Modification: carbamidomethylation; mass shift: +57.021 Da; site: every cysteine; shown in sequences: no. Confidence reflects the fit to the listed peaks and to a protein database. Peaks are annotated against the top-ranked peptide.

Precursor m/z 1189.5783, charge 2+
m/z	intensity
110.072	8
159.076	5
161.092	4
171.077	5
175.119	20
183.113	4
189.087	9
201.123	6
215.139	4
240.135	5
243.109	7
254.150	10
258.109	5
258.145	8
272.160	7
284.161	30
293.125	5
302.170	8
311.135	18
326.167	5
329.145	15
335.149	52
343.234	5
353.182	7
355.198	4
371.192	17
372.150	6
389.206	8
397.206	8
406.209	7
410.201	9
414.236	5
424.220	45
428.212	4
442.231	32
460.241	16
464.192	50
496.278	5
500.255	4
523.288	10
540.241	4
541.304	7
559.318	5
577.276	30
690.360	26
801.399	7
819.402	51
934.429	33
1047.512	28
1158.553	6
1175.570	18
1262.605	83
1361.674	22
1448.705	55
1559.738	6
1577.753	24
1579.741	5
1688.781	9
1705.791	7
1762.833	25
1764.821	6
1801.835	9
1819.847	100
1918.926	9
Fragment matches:
- y1 +R, 175.119
- y2 +C, 335.149
- y3 +E, 464.192
- y4 +I, 577.276
- y5 +L, 690.360
- y6 +E, 819.402
- y7 +D, 934.429
- y8 +L, 1047.512
- y9 +Q, 1175.570
- y10 +S, 1262.605
- y11 +V, 1361.674
- y12 +S, 1448.705
- y13 +E, 1577.753
- y14 +Q, 1705.791
- y15 +G, 1762.833
- y16 +G, 1819.847
- y17 +V, 1918.926
- b2 +ST, 189.087
- b3 +L, 302.170
- b4 +S, 389.206
- b5 +A, 460.241
- b17, 1688.781
- y9-NH3, 1158.553
- y16-H2O, 1801.835
- b2-H2O, 171.077
- b3-H2O, 284.161
- b4-H2O, 371.192
- b5-H2O, 442.231
- b6-H2O, 541.304
- a2, 161.092
- internal SA, 159.076
- internal LS-H2O, 183.113
- internal LS, 201.123
- internal TL, 215.139
- internal SAV-H2O, 240.135
- internal GGQ, 243.109
- internal LSA-H2O, 254.150
- internal QE, 258.109
- internal SAV, 258.145
- internal LSA, 272.160
- internal GGQE, 372.150
Top candidate: STLSAVGGQESVSQLDELIECR, probability 99%
Modified residues: only the fixed ones
Chemical formula: C97H164N28O39S
Monoisotopic mass: 2377.1431 Da
Cleavages seen: 20 of 21
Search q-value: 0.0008
Measured neutral mass: 2377.142 Da
Residues the ladder does not order: S1-T2

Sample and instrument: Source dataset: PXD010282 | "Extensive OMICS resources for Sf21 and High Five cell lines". Species in the dataset: Spodoptera frugiperda and Trichoplusia ni. Sample conditions: strain: Sf21; material: cells; extract: tryptic peptides, high pH reversed-phase prefractionated; method: MaxQuant Andromeda peak list, HCD FTMS. Protease used: trypsin. Fragment peaks have been charge-reduced to 1+ wherever their charge could be determined.